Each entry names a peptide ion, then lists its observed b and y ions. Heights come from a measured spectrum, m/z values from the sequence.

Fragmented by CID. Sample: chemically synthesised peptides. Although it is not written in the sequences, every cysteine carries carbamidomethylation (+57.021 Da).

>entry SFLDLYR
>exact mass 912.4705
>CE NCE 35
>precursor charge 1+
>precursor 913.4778
#m/e  abundance  annotation
338.182  30  y2+
348.192  30  b3+
451.266  999  y3+
463.219  170  b4+
566.293  100  y4+
576.303  100  b5+
679.377  90  y5+
739.366  60  b6+
826.446  40  y6+

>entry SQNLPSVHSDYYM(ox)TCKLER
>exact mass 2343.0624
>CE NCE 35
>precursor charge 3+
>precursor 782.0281
#m/e  abundance  annotation
330.141  50  b3+
443.225  70  b4+
640.294  30  y9++
741.324  20  y11++
809.853  60  y12++
859.387  20  y13++
902.903  30  y14++
951.430  999  y15++
953.454  170  y7+
1007.972  100  y16++
1065.496  300  b10+
1085.483  20  b18++

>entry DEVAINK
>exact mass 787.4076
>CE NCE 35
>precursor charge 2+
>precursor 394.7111
#m/e  abundance  annotation
147.113  30  y1+
245.077  599  b2+
261.156  180  y2+
272.676  20  y5++
337.198  60  y6++
344.145  220  b3+
374.240  300  y3+
415.182  180  b4+
445.277  729  y4+
528.266  130  b5+
544.345  999  y5+
642.309  40  b6+
673.388  20  y6+

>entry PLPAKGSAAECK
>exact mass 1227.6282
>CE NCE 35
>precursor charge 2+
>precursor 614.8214
#m/e  abundance  annotation
211.144  40  b2+
307.143  60  y2+
308.197  10  b3+
379.234  10  b4+
425.708  30  y8++
507.329  60  b5+
509.753  999  y10++
566.295  90  y11++
578.260  40  y5+
665.292  20  y6+
722.314  170  y7+
850.409  60  y8+
921.446  20  y9+
922.499  60  b10+
1018.499  260  y10+
1082.530  10  b11+

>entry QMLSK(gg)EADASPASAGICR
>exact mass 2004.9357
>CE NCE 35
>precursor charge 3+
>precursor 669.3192
#m/e  abundance  annotation
260.106  20  b2+
332.166  10  y6++
335.150  70  y2+
373.190  50  b3+
416.211  759  y8++
448.234  70  y3+
460.222  210  b4+
495.245  50  y10++
505.255  490  y4+
509.237  30  b8++
544.756  70  b9++
552.759  60  y11++
576.292  210  y5+
588.277  320  y12++
636.798  40  b11++
652.799  80  y13++
663.324  200  y6+
702.360  20  b5+
715.833  30  b13++
734.361  180  y7+
751.351  100  b14++
773.868  40  y14++
779.862  30  b15++
817.384  110  y15++
831.414  999  y8+
836.404  50  b16++
873.926  210  y16++
902.440  40  b7+
916.419  20  b17++
918.446  170  y9+
939.446  30  y17++
989.483  40  y10+
1088.504  40  b9+
1104.510  30  y11+
1175.547  150  y12+

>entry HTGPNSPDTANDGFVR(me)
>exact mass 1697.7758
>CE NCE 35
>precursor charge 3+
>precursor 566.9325
#m/e  abundance  annotation
189.135  130  y1+
197.098  10  b4++
239.114  20  b2+
246.650  10  y4++
288.203  180  y2+
296.135  20  b3+
297.635  90  b6++
304.164  10  y5++
361.185  250  y6++
396.704  110  y7++
403.675  60  b8++
435.271  110  y3+
447.227  170  y8++
454.199  420  b9++
489.717  529  b10++
492.293  629  y4+
504.741  50  y9++
507.231  140  b5+
546.739  350  b11++
553.267  579  y10++
594.263  460  b6+
596.783  90  y11++
604.252  539  b12++
607.320  410  y5+
632.763  150  b13++
653.805  10  y12++
691.316  20  b7+
702.331  30  y13++
706.297  250  b14++
721.363  999  y6+
730.842  30  y14++
755.831  390  b15++
781.366  40  y15++
792.400  160  y7+
806.343  140  b8+
893.448  50  y8+
907.390  80  b9+
978.428  160  b10+
1008.474  20  y9+
1105.527  10  y10+

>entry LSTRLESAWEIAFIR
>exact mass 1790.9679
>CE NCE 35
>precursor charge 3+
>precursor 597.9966
#m/e  abundance  annotation
175.119  20  y1+
201.123  10  b2+
288.203  140  y2+
310.200  90  y5++
374.721  30  y6++
429.738  60  b8++
435.271  789  y3+
458.272  40  b4+
467.761  250  y7++
503.279  30  y8++
506.309  809  y4+
522.777  400  b9++
546.795  40  y9++
571.356  50  b5+
587.299  999  b10++
611.317  10  y10++
619.393  669  y5+
643.841  749  b11++
679.359  579  b12++
700.399  80  b6+
745.909  10  y12++
748.435  340  y6+
752.893  150  b13++
787.431  70  b7+
796.433  100  y13++
809.435  130  b14++
839.949  30  y14++
858.468  240  b8+
934.515  100  y7+
1044.547  100  b9+
1173.590  100  b10+

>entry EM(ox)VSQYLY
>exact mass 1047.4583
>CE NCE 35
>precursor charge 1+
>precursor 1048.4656
#m/e  abundance  annotation
376.154  20  b3+
463.186  10  b4+
586.287  40  y4+
591.244  120  b5+
673.319  70  y5+
754.308  340  b6+
772.388  40  y6+
867.392  999  b7+
919.423  10  y7+

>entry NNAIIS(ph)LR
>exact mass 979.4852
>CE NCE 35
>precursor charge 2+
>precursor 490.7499
#m/e  abundance  annotation
175.119  110  y1+
229.093  440  b2+
288.203  140  y2+
300.130  849  b3+
341.188  20  y5++
376.707  50  y6++
413.214  679  b4+
433.728  290  y7++
455.201  539  y3+
526.298  160  b5+
568.285  999  y4+
681.370  719  y5+
693.297  20  b6+
752.407  529  y6+
806.381  30  b7+

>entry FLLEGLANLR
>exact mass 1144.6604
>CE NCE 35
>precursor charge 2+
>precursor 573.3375
#m/e  abundance  annotation
175.119  70  y1+
261.160  509  b2+
288.203  90  y2+
374.244  190  b3+
386.719  20  y7++
402.246  310  y3+
443.261  480  y8++
473.283  579  y4+
499.803  70  y9++
503.286  370  b4+
560.308  100  b5+
586.367  180  y5+
643.389  929  y6+
673.392  270  b6+
744.429  180  b7+
772.431  749  y7+
858.472  40  b8+
885.515  999  y8+
971.556  80  b9+
998.599  30  y9+

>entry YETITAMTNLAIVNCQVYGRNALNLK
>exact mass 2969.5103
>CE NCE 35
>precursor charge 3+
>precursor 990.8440
#m/e  abundance  annotation
293.113  20  b2+
394.161  40  b3+
507.245  10  b4+
608.293  20  b5+
672.404  10  y6+
679.330  30  b6+
718.377  20  y12++
775.399  90  y13++
810.370  10  b7+
824.933  120  y14++
881.475  160  y15++
911.418  20  b8+
916.994  210  y16++
973.536  130  y17++
1030.557  260  y18++
1081.081  490  y19++
1138.545  70  b10+
1146.601  699  y20++
1147.658  320  y10+
1182.120  549  y21++
1209.582  10  b11+
1232.644  999  y22++
1289.186  180  y23++
1339.709  270  y24++
1404.231  20  y25++

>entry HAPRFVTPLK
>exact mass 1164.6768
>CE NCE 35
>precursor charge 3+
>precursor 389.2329
#m/e  abundance  annotation
130.602  190  y2++
147.113  260  y1+
209.103  450  b2+
231.632  50  b4++
260.197  40  y2+
354.701  70  b6++
357.250  70  y3+
405.224  440  b7++
430.771  10  y7++
453.751  270  b8++
458.297  40  y4+
462.257  20  b4+
479.298  859  y8++
510.293  999  b9++
514.816  390  y9++
557.366  20  y5+
704.434  20  y6+
708.394  30  b6+
809.442  40  b7+

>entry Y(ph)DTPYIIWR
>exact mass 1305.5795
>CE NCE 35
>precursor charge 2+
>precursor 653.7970
#m/e  abundance  annotation
359.064  120  b2+
361.198  889  y2+
375.719  20  y5++
424.245  50  y6++
460.112  370  b3+
474.282  999  y3+
587.366  140  y4+
720.228  70  b5+
750.430  40  y5+
833.312  440  b6+
847.482  779  y6+
946.396  799  b7+
948.530  90  y7+
1132.475  160  b8+

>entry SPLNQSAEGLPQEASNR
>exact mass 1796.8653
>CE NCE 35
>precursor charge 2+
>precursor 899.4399
#m/e  abundance  annotation
376.194  40  y3+
412.219  10  b4+
447.231  40  y4+
540.278  50  b5+
576.274  50  y5+
627.310  20  b6+
698.347  10  b7+
704.332  10  y6+
750.856  30  y14++
801.385  999  y7+
807.398  20  y15++
827.389  60  b8+
884.411  30  b9+
914.469  50  y8+
971.490  260  y9+
997.495  280  b10+
1100.533  150  y10+
1171.570  100  y11+
1222.606  20  b12+
1258.602  150  y12+
1351.649  40  b13+
1386.661  30  y13+
1422.686  40  b14+
1500.704  30  y14+